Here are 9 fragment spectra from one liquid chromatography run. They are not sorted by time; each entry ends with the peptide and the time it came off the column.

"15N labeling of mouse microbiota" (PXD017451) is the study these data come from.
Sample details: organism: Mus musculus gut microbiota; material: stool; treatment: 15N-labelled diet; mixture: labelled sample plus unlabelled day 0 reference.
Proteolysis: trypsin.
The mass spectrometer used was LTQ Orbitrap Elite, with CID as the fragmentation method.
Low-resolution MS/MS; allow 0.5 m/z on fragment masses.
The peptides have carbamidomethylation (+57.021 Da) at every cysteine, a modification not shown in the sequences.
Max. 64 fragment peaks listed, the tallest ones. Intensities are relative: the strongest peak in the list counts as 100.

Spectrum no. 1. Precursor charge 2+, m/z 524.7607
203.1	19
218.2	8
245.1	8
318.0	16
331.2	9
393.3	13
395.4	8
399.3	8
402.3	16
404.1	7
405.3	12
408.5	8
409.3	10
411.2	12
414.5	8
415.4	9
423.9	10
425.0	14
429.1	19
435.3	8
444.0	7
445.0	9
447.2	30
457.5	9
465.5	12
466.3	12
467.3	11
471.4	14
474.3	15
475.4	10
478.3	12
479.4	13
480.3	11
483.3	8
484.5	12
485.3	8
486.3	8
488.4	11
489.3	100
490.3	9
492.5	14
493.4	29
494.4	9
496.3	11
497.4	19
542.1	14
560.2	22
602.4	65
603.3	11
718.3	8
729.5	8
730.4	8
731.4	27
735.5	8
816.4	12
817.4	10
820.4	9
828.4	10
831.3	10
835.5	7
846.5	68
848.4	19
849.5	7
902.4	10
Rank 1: SDDEISALAK (prob. 99%)
Annotated peaks:
mz,ion
489.3,y5
846.5,y8
602.4,y6
447.2,b4
731.4,y7
560.2,b5
203.1,b2
429.1,b4-18
318.0,b3
402.3,y4
603.3,y6+i
902.4,b9
423.9,y8^2
828.4,y8-18
831.3,b8
331.2,y3
490.3,y5+i
218.2,y2
718.3,b7
Eluted at 26.7 min

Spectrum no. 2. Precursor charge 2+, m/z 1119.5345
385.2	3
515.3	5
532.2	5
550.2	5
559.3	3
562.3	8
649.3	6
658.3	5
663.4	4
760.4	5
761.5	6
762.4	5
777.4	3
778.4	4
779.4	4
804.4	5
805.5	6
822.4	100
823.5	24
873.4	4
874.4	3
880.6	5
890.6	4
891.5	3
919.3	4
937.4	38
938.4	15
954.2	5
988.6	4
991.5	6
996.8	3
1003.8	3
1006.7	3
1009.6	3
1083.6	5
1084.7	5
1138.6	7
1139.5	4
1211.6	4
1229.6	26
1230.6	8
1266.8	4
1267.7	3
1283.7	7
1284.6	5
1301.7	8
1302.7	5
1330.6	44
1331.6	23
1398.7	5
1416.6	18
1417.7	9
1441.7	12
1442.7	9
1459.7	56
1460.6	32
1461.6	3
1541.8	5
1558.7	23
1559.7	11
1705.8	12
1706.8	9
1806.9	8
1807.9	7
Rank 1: INGFTFVETEYDPYTNTVK (prob. 99%)
Annotated peaks:
mz,ion
822.4,y7
1459.7,y12
1330.6,y11
937.4,y8
1460.6,y12+i
1229.6,y10
823.5,y7+i
1331.6,y11+i
1558.7,y13
1416.6,b12
938.4,y8+i
1441.7,y12-18
1705.8,y14
1559.7,y13+i
1417.7,b12+i
1706.8,y14+i
1442.7,y12-18+i
1230.6,y10+i
562.3,y5
1301.7,b11
1806.9,y15
1138.6,b10
1283.7,b11-18
1807.9,y15+i
805.5,y7-17
761.5,b7-18
991.5,b9-18
1398.7,b12-18
1302.7,b11+i
804.4,y7-18
1083.6,y9-17
515.3,b5-18
779.4,b7
663.4,b6-17
1211.6,y10-18
1139.5,b10+i
1009.6,b9
Eluted at 72.7 min

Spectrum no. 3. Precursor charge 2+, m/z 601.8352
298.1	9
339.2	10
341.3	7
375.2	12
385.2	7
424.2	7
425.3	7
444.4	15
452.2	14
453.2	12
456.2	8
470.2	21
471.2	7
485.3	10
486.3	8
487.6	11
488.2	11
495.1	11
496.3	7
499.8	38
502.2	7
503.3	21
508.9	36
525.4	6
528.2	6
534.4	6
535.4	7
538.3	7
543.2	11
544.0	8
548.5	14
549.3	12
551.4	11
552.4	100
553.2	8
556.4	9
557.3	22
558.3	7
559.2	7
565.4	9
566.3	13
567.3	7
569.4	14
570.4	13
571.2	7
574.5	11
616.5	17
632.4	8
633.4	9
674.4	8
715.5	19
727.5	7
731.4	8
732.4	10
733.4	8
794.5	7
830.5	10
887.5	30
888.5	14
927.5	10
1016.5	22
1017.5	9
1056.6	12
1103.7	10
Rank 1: VSEGDVIKVEK (prob. 99%)
Annotated peaks:
mz,ion
552.4,y10^2
499.8,y9-18^2
508.9,y9^2
887.5,y8
1016.5,y9
470.2,b5-18
503.3,y4
715.5,y6
616.5,y5
444.4,y8^2
888.5,y8+i
1056.6,b10
375.2,y3
488.2,b5
1103.7,y10
830.5,y7
485.3,y4-18
927.5,b9
1017.5,y9+i
298.1,b3-18
559.2,a6
Eluted at 17.4 min

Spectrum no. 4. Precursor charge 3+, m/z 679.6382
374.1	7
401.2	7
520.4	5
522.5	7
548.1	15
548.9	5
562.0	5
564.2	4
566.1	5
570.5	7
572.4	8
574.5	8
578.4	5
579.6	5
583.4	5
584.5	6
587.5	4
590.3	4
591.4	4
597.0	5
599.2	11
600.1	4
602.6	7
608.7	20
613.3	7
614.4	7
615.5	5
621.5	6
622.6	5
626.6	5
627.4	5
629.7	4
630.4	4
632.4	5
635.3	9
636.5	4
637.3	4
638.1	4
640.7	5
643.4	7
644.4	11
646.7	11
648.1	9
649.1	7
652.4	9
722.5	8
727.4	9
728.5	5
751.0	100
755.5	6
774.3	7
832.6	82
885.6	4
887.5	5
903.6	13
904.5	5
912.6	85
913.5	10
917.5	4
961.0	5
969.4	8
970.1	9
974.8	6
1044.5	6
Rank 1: VNCYGANDVCEGVAIMHK (prob. 99%)
Annotated peaks:
mz,ion
751.0,y14^2
912.6,y16^2
832.6,y15^2
608.7,y16^3
903.6,y16-18^2
646.7,y17^3
599.2,y5
722.5,y13^2
572.4,y10^2
374.1,b3
1044.5,y9
600.1,y5+i
Eluted at 43.8 min

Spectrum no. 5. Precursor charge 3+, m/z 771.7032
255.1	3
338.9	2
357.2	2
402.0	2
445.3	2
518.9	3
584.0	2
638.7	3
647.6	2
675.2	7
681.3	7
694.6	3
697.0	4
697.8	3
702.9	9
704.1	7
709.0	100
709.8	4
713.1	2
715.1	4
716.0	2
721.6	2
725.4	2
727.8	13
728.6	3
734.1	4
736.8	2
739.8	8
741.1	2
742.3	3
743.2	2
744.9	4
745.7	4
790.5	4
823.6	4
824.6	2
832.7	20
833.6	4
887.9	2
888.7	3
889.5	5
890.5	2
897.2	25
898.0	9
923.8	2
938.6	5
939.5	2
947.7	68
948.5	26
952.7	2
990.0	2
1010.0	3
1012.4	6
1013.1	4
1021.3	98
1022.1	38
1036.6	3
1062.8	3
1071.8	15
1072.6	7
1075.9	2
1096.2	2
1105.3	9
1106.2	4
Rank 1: NGTFTEEQIQEFVDHFIMK (prob. 99%)
Annotated peaks:
mz,ion
709.0,y17-18^3
1021.3,y16^2
947.7,y15^2
897.2,y14^2
832.7,y13^2
1071.8,y17^2
727.8,y18-18^3
889.5,y7
790.5,y6
1036.6,y8
Eluted at 99.4 min

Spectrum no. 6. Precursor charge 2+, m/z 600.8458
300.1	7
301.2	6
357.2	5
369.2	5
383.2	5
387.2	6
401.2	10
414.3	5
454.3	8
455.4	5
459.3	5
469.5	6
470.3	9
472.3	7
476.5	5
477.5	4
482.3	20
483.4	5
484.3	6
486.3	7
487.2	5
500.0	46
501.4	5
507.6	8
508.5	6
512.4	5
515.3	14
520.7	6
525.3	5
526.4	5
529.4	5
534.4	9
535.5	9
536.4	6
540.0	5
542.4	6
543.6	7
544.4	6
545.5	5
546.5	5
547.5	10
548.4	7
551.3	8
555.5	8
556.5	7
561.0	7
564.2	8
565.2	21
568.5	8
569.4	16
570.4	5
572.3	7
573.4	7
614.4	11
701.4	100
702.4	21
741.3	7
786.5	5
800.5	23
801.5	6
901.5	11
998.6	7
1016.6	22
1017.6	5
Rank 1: LADTVSVTLGPK (prob. 99%)
Annotated peaks:
mz,ion
701.4,y7
500.0,y10-18^2
800.5,y8
1016.6,y10
702.4,y7+i
482.3,b5-18
569.4,b6-18
515.3,y5
614.4,y6
901.5,y9
401.2,b4
535.5,y11-18^2
472.3,a5
300.1,b3
998.6,y10-18
801.5,y8+i
301.2,y3
1017.6,y10+i
414.3,y4
483.4,b5-18+i
383.2,b4-18
570.4,b6-18+i
Eluted at 39.4 min

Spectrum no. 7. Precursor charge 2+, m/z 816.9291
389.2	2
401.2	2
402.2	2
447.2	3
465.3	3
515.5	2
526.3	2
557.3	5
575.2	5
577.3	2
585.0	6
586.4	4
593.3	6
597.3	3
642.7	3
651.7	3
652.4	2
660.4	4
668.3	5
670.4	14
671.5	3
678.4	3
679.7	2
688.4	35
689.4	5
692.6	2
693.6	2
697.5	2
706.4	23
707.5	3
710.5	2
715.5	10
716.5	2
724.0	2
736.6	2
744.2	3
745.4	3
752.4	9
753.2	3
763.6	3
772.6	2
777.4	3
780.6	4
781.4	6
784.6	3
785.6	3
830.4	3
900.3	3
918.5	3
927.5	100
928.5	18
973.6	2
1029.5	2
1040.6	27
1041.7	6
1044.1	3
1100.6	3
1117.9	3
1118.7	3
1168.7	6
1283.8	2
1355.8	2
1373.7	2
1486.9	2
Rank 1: EGYDKLPDEALAALK (prob. 99%)
Annotated peaks:
mz,ion
927.5,y9
688.4,b6-18
1040.6,y10
706.4,b6
928.5,y9+i
715.5,y7
752.4,y14^2
1041.7,y10+i
585.0,y11^2
1168.7,y11
593.3,b5
575.2,b5-18
586.4,y6
707.5,b6+i
678.4,a6
830.4,y8
447.2,b4-18
918.5,b8
900.3,b8-18
465.3,b4
724.0,y13^2
716.5,y7+i
1355.8,b13-18
1373.7,b13
1283.8,y12
1029.5,b9-18
697.5,y7-18
515.5,y5
Eluted at 60.7 min

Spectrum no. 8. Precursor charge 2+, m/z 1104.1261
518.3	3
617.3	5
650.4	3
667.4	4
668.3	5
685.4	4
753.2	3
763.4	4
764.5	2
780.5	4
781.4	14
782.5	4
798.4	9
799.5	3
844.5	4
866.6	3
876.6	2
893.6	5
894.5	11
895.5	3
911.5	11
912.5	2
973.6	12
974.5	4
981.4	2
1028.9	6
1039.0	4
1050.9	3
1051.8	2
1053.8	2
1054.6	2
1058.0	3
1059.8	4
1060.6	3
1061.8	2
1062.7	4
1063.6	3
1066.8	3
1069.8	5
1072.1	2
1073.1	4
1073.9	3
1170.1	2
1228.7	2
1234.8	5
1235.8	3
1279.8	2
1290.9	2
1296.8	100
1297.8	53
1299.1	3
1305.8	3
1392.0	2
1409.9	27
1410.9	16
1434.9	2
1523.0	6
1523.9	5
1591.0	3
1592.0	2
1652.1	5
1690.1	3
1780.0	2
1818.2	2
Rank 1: ISNIQEILPLLEQVVQSGAR (prob. 99%)
Annotated peaks:
mz,ion
1296.8,y12
1297.8,y12+i
1409.9,y13
1410.9,y13+i
781.4,b7-17
973.6,y9
894.5,b8-17
911.5,b8
798.4,b7
1523.0,y14
1234.8,b11
1523.9,y14+i
617.3,y6
668.3,b6-17
1652.1,y15
893.6,b8-18
844.5,y8
782.5,b7-17+i
685.4,b6
974.5,y9+i
780.5,b7-18
667.4,b6-18
1235.8,b11+i
895.5,b8-17+i
1690.1,b15
799.5,b7+i
518.3,y5
1591.0,b14
912.5,b8+i
1780.0,y16
1592.0,b14+i
1279.8,y12-17
1818.2,b16
Eluted at 106.9 min

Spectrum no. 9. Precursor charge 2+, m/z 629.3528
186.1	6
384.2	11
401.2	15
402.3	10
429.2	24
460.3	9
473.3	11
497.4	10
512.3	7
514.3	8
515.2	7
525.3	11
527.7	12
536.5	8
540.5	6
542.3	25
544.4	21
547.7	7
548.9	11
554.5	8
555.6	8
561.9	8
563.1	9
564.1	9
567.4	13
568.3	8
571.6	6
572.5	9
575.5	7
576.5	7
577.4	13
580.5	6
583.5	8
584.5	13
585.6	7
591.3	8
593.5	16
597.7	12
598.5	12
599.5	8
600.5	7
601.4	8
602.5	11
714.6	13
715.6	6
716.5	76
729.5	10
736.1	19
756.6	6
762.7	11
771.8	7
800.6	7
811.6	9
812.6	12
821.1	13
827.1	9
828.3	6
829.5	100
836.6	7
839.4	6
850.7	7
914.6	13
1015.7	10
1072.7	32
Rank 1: NAGWLTAAAALAK (prob. 99%)
Annotated peaks:
mz,ion
829.5,y9
716.5,y8
1072.7,y11
542.3,b5
429.2,b4
544.4,y6
401.2,a4
525.3,b5-17
473.3,y5
384.2,y4-18
402.3,y4
1015.7,y10
572.5,y12^2
514.3,a5
839.4,b9-17
186.1,b2
Eluted at 66.1 min